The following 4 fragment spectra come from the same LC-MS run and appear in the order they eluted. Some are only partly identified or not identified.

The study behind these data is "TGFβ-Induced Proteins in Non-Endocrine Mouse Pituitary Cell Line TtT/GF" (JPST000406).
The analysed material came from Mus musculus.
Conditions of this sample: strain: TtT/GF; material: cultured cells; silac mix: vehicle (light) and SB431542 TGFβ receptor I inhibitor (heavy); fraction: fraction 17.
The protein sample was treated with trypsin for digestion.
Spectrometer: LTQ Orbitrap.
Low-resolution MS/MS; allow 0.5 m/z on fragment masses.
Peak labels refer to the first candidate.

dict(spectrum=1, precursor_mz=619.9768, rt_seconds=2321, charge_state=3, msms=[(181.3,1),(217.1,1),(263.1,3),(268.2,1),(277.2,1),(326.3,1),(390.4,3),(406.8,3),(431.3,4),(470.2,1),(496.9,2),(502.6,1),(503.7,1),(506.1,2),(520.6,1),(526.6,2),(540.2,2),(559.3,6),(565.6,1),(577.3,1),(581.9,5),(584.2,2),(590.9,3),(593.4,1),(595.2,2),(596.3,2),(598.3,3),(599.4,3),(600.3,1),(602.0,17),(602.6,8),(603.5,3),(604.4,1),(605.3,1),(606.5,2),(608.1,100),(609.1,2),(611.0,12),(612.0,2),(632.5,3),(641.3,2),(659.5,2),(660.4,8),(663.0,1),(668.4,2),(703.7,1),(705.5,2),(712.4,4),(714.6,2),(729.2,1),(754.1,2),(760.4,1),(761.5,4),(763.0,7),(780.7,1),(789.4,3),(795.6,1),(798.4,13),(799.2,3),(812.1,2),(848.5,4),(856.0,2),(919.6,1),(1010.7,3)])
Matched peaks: 431.3 y3 +YSR[Label:13C(6)], 559.3 y4 +Q, 660.4 y5 +T, 761.5 y6 +T, 848.5 y7 +S, 632.5 y11(2+), 763.0 y13(2+) +TC[Carbamidomethyl], 263.1 b2 +FD, 595.2 b5 +ATC[Carbamidomethyl], 1010.7 b9, 714.6 b13(2+), 789.4 y14-H2O(2+), 496.9 b9-H2O(2+), 590.9 b11-H2O(2+), 641.3 b12-H2O(2+), 705.5 b13-H2O(2+), 798.4 y14(2+) or a7
Candidate peptides:
#1 FDATC[Carbamidomethyl]K[Label:13C(6)]PLASTTQYSR[Label:13C(6)] | 99%
Elemental formula: C67[13C]12H124N22O27S; Monoisotopic mass: 1856.9130 Da; Matched intensity: 25%; Bond coverage: 8 of 15

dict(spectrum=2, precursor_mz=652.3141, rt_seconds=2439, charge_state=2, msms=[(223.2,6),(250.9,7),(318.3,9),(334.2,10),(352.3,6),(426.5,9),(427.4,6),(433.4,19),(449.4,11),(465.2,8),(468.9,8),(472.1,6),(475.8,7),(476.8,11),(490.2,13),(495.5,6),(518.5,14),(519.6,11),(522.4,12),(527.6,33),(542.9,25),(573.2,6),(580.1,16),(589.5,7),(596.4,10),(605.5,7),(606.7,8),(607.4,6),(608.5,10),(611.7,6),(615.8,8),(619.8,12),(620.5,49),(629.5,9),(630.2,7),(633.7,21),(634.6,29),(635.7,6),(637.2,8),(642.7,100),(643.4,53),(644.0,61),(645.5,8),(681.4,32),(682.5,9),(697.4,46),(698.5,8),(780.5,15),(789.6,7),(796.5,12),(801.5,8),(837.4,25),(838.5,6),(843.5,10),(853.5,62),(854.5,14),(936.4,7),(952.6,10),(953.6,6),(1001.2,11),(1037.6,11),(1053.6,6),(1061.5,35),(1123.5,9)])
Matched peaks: 318.3 y2 +HR[Label:13C(6)], 449.4 y3 +M, 596.4 y4 +M[Oxidation], 697.4 y5 +T, 796.5 y6 +V, 853.5 y7 +G, 952.6 y8 +V, 476.8 y8(2+), 1053.6 y9 +T, 527.6 y9(2+), 352.3 b3 +SYT, 607.4 b6 +VGV, 1123.5 b10, 518.5 y9-H2O(2+), 334.2 b3-H2O, 433.4 b4-H2O, 490.2 b5-H2O, 589.5 b6-H2O, 837.4 b8-H2O, 223.2 a2, 698.5 y5 iso1, 838.5 b8-H2O iso1, 854.5 y7 iso1, 953.6 y8 iso1
Candidate peptides:
#1 SYTVGVTM[Oxidation]MHR[Label:13C(6)] | 70%
#2 SYTVGVTMM[Oxidation]HR[Label:13C(6)] | 30%
These differ only in where the modification sits.

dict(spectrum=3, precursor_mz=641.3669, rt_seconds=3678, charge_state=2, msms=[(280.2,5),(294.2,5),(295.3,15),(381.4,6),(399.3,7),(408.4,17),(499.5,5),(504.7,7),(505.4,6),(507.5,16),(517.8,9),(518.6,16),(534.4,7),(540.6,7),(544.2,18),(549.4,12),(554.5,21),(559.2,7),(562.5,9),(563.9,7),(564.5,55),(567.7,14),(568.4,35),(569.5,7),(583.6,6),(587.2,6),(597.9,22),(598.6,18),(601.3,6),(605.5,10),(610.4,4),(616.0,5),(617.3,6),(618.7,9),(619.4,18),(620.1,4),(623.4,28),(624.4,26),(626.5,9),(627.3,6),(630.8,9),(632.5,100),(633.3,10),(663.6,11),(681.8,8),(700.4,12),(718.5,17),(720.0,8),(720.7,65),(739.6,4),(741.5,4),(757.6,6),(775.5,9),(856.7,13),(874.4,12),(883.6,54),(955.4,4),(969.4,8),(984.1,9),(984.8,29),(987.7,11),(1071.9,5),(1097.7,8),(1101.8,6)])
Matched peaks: 295.3 y2 +NR[Label:13C(6)], 408.4 y3 +L, 507.5 y4 +V, 564.5 y5 +G, 663.6 y6 +V, 720.7 y7 +G, 883.6 y8 +Y, 984.8 y9 +T, 1097.7 y10 +L, 549.4 y10(2+), 399.3 b4, 562.5 b5 +Y, 619.4 b6 +G, 718.5 b7 +V, 775.5 b8 +G, 874.4 b9 +V, 987.7 b10 +L, 1101.8 b11 +N, 381.4 b4-H2O, 601.3 b6-H2O, 757.6 b8-H2O, 856.7 b9-H2O, 534.4 a5, 632.5 prec-H2O(2+)
Candidate peptides:
#1 SPLTYGVGVLNR[Label:13C(6)] | 99%
Elemental formula: C51[13C]6H94N16O17; Monoisotopic mass: 1280.7184 Da; Matched intensity: 55%; Bond coverage: 10 of 11

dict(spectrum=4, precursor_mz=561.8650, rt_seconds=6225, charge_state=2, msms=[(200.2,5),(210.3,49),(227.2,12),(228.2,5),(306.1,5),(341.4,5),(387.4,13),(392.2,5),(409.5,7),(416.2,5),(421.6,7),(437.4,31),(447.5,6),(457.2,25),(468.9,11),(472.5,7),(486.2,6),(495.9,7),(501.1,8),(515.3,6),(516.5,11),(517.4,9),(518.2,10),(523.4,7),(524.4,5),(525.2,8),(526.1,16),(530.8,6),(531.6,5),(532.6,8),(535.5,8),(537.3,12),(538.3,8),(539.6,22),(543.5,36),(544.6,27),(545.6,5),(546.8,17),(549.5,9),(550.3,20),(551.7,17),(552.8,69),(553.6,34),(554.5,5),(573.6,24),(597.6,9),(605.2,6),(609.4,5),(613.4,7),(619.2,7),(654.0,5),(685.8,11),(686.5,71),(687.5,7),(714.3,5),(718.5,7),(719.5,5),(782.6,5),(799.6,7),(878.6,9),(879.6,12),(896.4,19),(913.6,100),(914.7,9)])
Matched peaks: 210.3 y2 +GK[Label:13C(6)], 686.5 y6, 227.2 b2 +LL, 437.4 b4 +LP, 799.6 b7 +K[Label:13C(6)]EV, 913.6 b8 +N, 878.6 y8-H2O, 879.6 y8-NH3, 782.6 b7-NH3, 552.8 prec-H2O(2+), 687.5 y6 iso1, 914.7 b8 iso1
Candidate peptides:
#1 LLLPK[Label:13C(6)]EVNGK[Label:13C(6)] | 80%
#2 something unlisted | 20%